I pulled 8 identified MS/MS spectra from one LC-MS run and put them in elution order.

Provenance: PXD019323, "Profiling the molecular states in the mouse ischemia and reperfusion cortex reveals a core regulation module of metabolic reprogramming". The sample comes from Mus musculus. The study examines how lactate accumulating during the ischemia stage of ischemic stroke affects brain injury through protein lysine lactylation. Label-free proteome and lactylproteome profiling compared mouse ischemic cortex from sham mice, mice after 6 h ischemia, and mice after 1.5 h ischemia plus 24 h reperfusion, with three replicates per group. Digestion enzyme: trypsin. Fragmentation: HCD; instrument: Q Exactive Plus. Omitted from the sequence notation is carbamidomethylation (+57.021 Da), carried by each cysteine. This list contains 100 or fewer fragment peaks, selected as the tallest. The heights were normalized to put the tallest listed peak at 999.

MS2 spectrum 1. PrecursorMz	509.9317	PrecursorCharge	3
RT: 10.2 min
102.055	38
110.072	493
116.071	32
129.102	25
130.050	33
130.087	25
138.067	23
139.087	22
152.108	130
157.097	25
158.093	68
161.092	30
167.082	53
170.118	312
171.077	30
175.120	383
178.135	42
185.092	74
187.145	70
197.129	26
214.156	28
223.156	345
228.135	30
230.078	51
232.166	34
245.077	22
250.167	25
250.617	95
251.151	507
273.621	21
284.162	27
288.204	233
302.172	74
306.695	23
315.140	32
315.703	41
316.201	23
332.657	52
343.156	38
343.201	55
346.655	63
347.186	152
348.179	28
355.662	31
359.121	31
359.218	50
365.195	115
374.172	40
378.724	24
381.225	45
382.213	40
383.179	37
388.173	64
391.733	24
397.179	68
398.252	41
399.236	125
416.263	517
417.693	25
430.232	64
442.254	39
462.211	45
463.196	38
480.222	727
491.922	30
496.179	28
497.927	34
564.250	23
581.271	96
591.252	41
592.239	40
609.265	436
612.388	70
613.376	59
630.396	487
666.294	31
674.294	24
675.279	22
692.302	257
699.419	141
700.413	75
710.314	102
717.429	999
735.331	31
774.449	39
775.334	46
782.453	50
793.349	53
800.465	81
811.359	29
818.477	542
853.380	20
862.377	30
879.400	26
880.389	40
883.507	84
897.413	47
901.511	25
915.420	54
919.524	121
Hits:
- HLNDETTSK[hydroxyisobutyryl]QIR (confidence 0.90)
Order not shown by the fragments: H1-L2
Marked peaks:
y1: 175.120
y2: 288.204
y3: 416.263
y4: 630.396
y4++: 315.703
y5: 717.429
y5++: 359.218
y6: 818.477
y7: 919.524
b2: 251.151
b3: 365.195
b4: 480.222
b5: 609.265
b6: 710.314
b6++: 355.662
b7: 811.359
y1-NH3: 158.093
y3-H2O: 398.252
y3-NH3: 399.236
y4-H2O: 612.388
y5-H2O: 699.419
y6-H2O: 800.465
y7-H2O: 901.511
b3-H2O: 347.186
b4-H2O: 462.211
b4-NH3: 463.196
b5-H2O: 591.252
b5-NH3: 592.239
b6-H2O: 692.302
b6-H2O++: 346.655
b7-H2O: 793.349
b7-H2O++: 397.179
b8-H2O: 880.389
a2: 223.156
a5: 581.271
int LN: 228.135
int ND: 230.078
int DE: 245.077
int SK[hydroxyisobutyryl]-H2O: 284.162
int SK[hydroxyisobutyryl]: 302.172
int K[hydroxyisobutyryl]Q: 343.201
int NDE: 359.121
int SK[hydroxyisobutyryl]Q: 430.232
Imm-E: 102.055
Imm-H: 110.072

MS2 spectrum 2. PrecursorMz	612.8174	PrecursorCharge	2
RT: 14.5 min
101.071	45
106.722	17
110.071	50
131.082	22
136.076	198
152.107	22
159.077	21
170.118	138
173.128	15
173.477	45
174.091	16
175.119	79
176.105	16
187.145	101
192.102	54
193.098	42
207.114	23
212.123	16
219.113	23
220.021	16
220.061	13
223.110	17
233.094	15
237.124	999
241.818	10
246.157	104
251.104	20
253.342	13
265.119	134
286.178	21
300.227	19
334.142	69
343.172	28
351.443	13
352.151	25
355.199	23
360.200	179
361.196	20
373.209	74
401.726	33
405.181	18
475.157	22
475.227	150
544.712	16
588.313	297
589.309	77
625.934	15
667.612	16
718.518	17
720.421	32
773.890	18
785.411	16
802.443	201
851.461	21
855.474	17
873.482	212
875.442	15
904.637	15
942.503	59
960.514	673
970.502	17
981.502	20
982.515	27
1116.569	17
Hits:
- TYSAK[hydroxyisobutyryl]LDNAR (confidence 0.90)
Order not shown by the fragments: T1-Y2
Marked peaks:
y1: 175.119
y2: 246.157
y3: 360.200
y4: 475.227
y5: 588.313
y6: 802.443
y6++: 401.726
y7: 873.482
y8: 960.514
b2: 265.119
b3: 352.151
y3-NH3: 343.172
y6-NH3: 785.411
y7-H2O: 855.474
y8-H2O: 942.503
b3-H2O: 334.142
b4-H2O: 405.181
a2: 237.124
int SA-CO: 131.082
int SA: 159.077
int YS-CO: 223.110
int YS-H2O: 233.094
int YS: 251.104
int AK[hydroxyisobutyryl]: 286.178
int SAK[hydroxyisobutyryl]-H2O: 355.199
int SAK[hydroxyisobutyryl]: 373.209
Imm-Y: 136.076

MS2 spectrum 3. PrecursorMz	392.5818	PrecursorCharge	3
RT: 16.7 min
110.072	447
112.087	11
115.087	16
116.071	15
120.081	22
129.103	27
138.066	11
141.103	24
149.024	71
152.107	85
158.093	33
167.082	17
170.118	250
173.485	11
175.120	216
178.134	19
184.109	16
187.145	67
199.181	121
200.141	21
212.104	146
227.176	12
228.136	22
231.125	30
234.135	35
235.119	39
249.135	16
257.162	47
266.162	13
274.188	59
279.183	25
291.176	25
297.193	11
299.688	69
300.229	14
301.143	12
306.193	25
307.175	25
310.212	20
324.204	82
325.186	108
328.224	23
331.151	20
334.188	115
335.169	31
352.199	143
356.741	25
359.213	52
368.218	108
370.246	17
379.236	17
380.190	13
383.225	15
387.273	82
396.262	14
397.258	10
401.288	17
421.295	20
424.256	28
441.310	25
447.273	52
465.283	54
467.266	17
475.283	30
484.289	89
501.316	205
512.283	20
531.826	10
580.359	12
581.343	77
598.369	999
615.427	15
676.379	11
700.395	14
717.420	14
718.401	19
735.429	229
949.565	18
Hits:
- LLK[hydroxyisobutyryl]HPNIVR (confidence 0.90)
Order not shown by the fragments: none
Marked peaks:
y1: 175.120
y2: 274.188
y3: 387.273
y4: 501.316
y5: 598.369
y5++: 299.688
y6: 735.429
y6++: 368.218
y7: 949.565
y7++: 475.283
y8++: 531.826
b2: 227.176
b3: 441.310
y1-NH3: 158.093
y2-NH3: 257.162
y3-NH3: 370.246
y4-NH3: 484.289
y5-NH3: 581.343
y5-NH3++: 291.176
y6-NH3: 718.401
a2: 199.181
int PN-CO: 184.109
int NI-CO: 200.141
int PN: 212.104
int NI: 228.136
int HP: 235.119
int LK[hydroxyisobutyryl]-CO: 300.229
int K[hydroxyisobutyryl]H-CO: 324.204
int PNI: 325.186
int LK[hydroxyisobutyryl]: 328.224
int K[hydroxyisobutyryl]H: 352.199
int PNIV: 424.256
int LK[hydroxyisobutyryl]H: 465.283
Imm-H: 110.072
Imm-R-NH3: 112.087

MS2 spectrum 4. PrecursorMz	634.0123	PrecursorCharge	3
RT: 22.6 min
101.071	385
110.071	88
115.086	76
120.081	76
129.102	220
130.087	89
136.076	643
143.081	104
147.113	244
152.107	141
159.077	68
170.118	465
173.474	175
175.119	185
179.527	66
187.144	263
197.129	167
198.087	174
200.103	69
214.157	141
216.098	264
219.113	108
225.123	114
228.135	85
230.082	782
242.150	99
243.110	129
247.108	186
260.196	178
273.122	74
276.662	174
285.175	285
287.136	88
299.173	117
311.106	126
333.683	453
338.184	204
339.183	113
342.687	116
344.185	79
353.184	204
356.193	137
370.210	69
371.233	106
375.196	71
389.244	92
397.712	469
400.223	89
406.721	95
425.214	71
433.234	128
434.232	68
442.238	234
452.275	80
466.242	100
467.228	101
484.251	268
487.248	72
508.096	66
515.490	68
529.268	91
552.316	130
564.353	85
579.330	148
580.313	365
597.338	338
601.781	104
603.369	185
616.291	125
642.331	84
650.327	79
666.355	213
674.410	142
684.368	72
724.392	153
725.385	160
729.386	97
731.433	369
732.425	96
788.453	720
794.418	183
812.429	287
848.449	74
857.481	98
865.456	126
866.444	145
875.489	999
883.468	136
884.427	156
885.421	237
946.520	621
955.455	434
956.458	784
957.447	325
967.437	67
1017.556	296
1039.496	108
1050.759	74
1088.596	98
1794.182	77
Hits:
- QLQNISQAAASGGAK[hydroxyisobutyryl]ELK (confidence 0.90)
Order not shown by the fragments: Q1-L2
Marked peaks:
y1: 147.113
y2: 260.196
y3: 389.244
y4: 603.369
y5: 674.410
y6: 731.433
y7: 788.453
y8: 875.489
y9: 946.520
y10: 1017.556
y11: 1088.596
b2: 242.150
b3: 370.210
b4: 484.251
b5: 597.338
b6: 684.368
b7: 812.429
b8: 883.468
y1-H2O: 129.102
y1-NH3: 130.087
y3-H2O: 371.233
y8-H2O: 857.481
b2-NH3: 225.123
b3-NH3: 353.184
b4-H2O: 466.242
b4-NH3: 467.228
b5-H2O: 579.330
b5-NH3: 580.313
b6-H2O: 666.355
b7-H2O: 794.418
b8-H2O: 865.456
b8-NH3: 866.444
a1: 101.071
a2: 214.157
int AA-CO: 115.086
int AA: 143.081
int AS: 159.077
int SQ-H2O: 198.087
int QA: 200.103
int SQ: 216.098
int NI: 228.135
int QN: 243.110
int ASGG: 273.122
int SQA: 287.136
int K[hydroxyisobutyryl]E: 344.185
int LQN: 356.193

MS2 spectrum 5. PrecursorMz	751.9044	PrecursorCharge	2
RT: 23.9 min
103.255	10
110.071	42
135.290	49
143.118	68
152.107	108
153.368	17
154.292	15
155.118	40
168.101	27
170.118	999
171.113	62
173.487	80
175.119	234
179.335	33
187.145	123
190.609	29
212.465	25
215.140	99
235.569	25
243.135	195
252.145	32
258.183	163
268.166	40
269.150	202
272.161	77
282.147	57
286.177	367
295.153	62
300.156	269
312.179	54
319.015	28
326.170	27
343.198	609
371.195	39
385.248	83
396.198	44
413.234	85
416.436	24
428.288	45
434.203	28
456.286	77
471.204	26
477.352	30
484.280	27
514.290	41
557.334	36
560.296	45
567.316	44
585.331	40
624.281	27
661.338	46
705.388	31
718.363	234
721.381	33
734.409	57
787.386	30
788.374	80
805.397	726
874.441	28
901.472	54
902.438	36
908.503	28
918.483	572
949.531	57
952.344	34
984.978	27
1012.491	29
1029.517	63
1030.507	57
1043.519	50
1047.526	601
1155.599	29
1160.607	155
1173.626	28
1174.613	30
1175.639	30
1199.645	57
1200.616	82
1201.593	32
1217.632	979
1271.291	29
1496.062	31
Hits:
- AK[hydroxyisobutyryl]GLEISGTFTHR (confidence 0.90)
Order not shown by the fragments: A1-K2, F10-T11
Marked peaks:
y1: 175.119
y2: 312.179
y4: 560.296
y5: 661.338
y6: 718.363
y7: 805.397
y8: 918.483
y9: 1047.526
y10: 1160.607
y11: 1217.632
b2: 286.177
b3: 343.198
b4: 456.286
b5: 585.331
y2-NH3: 295.153
y3-NH3: 396.198
y7-H2O: 787.386
y7-NH3: 788.374
y9-H2O: 1029.517
y9-NH3: 1030.507
y11-NH3: 1200.616
b2-H2O: 268.166
b2-NH3: 269.150
b3-NH3: 326.170
b5-H2O: 567.316
b11-H2O: 1173.626
b11-NH3: 1174.613
a2: 258.183
a4: 428.288
a5: 557.334
int GL-CO: 143.118
int GL: 171.113
int LE-CO: 215.140
int LE: 243.135
int K[hydroxyisobutyryl]G: 272.161
int GLE-H2O: 282.147
int GLE: 300.156
int K[hydroxyisobutyryl]GL: 385.248
int K[hydroxyisobutyryl]GLE: 514.290
Imm-H: 110.071

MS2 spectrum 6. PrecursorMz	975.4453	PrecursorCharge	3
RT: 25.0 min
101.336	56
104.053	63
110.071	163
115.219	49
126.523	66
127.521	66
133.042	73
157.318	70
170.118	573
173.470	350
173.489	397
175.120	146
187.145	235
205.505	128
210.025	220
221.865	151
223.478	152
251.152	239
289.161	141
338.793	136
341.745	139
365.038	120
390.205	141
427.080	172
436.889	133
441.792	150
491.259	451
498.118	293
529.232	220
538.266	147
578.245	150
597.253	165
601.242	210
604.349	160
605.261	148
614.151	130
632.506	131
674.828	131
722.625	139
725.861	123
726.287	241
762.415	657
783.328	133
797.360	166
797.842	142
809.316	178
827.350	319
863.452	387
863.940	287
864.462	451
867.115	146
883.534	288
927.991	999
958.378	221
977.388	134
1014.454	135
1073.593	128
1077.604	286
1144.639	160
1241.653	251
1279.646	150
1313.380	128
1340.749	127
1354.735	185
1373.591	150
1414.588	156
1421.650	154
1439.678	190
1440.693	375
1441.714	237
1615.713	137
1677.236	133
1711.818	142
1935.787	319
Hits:
- HLDACETMGNATAICSDK[hydroxyisobutyryl]TGTLTTNR (confidence 0.90)
Order not shown by the fragments: H1-L2, D3-C5, G9-I14, S16-D17, G20-T21
Marked peaks:
y1: 175.120
y2: 289.161
y3: 390.205
y4: 491.259
y5: 604.349
y7: 762.415
y8: 863.452
y9: 1077.604
y11: 1279.646
y12: 1439.678
b2: 251.152
b5: 597.253
b6: 726.287
b7: 827.350
b8: 958.378
y12-H2O: 1421.650
b7-H2O: 809.316
Imm-M: 104.053
Imm-H: 110.071
Imm-C(cam): 133.042

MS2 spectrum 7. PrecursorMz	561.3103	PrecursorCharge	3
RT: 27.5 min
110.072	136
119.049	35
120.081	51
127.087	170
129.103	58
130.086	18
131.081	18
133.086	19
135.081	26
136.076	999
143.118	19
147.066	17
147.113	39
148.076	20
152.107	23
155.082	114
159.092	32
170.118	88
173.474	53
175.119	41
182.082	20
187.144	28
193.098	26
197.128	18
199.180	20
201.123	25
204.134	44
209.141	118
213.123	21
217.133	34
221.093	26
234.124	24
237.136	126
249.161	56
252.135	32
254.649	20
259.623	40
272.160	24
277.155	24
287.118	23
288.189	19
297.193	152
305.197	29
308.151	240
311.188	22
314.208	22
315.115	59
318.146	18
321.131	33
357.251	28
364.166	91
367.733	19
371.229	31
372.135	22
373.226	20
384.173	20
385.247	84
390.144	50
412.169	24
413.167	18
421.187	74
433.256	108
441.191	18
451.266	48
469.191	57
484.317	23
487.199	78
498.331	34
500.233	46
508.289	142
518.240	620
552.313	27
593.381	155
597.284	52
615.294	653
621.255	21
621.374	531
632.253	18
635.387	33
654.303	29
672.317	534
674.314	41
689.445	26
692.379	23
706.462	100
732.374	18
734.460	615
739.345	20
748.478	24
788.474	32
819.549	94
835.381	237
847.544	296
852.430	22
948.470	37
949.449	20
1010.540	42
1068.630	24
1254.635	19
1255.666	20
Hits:
- HVK[hydroxyisobutyryl]GILLYGPPGCGK (confidence 0.90)
Order not shown by the fragments: H1-V2
Marked peaks:
y1: 147.113
y2: 204.134
y3: 364.166
y4: 421.187
y5: 518.240
y5++: 259.623
y6: 615.294
y6++: 308.151
y7: 672.317
y8: 835.381
y9: 948.470
b2: 237.136
b3: 451.266
b4: 508.289
b4++: 254.649
b5: 621.374
b5++: 311.188
b6: 734.460
b6++: 367.733
b7: 847.544
y1-H2O: 129.103
y1-NH3: 130.086
b3-H2O: 433.256
b3-H2O++: 217.133
a2: 209.141
a5: 593.381
a6: 706.462
a7: 819.549
int GP-CO: 127.087
int GP: 155.082
int YG-CO: 193.098
int YG: 221.093
int LY-CO: 249.161
int GPP: 252.135
int K[hydroxyisobutyryl]G: 272.160
int LY: 277.155
int VK[hydroxyisobutyryl]: 314.208
int PGC: 315.115
int YGP: 318.146
int VK[hydroxyisobutyryl]G: 371.229
int PGCG: 372.135
int K[hydroxyisobutyryl]GI: 385.247
int PPGC: 412.169
int PPGCG: 469.191
int VK[hydroxyisobutyryl]GI: 484.317
int K[hydroxyisobutyryl]GIL: 498.331
Imm-H: 110.072
Imm-Y: 136.076

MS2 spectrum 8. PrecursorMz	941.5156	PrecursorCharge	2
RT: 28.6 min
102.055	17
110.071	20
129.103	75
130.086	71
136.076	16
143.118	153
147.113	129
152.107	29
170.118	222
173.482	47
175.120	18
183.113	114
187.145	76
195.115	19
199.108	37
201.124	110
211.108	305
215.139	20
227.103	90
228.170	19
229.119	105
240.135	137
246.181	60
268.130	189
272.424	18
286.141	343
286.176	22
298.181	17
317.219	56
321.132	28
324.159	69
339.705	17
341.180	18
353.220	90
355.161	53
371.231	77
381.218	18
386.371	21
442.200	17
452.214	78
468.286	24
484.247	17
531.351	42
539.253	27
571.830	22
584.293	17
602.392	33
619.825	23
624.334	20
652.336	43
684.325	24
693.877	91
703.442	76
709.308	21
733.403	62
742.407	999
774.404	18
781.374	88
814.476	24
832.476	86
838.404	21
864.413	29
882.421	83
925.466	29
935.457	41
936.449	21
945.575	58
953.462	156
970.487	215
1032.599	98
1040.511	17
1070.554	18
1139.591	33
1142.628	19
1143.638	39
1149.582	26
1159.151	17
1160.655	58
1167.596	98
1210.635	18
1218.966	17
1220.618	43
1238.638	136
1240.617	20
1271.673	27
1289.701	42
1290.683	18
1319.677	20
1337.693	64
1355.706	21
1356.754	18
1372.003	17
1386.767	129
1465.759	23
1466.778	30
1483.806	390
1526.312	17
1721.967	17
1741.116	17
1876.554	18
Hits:
- EVGIPPEQSLETAK[hydroxyisobutyryl]AVK (confidence 0.90)
Order not shown by the fragments: E1-V2
Marked peaks:
y1: 147.113
y2: 246.181
y3: 317.219
y4: 531.351
y5: 602.392
y6: 703.442
y7: 832.476
y8: 945.575
y9: 1032.599
y10: 1160.655
y11: 1289.701
y12: 1386.767
y12++: 693.877
y13: 1483.806
y13++: 742.407
b2: 229.119
b3: 286.141
y1-H2O: 129.103
y1-NH3: 130.086
y2-H2O: 228.170
y7-H2O: 814.476
y10-NH3: 1143.638
y10-H2O++: 571.830
y11-H2O: 1271.673
y13-NH3: 1466.778
y13-H2O++: 733.403
b2-H2O: 211.108
b3-H2O: 268.130
b4-H2O: 381.218
b14-H2O++: 774.404
a1: 102.055
a2: 201.124
int PP: 195.115
int PE-CO: 199.108
int PE: 227.103
int AK[hydroxyisobutyryl]: 286.176
int PPE: 324.159
int PEQ: 355.161
int PPEQ: 452.214
int PPEQSL: 652.336
int PEQSLE: 684.325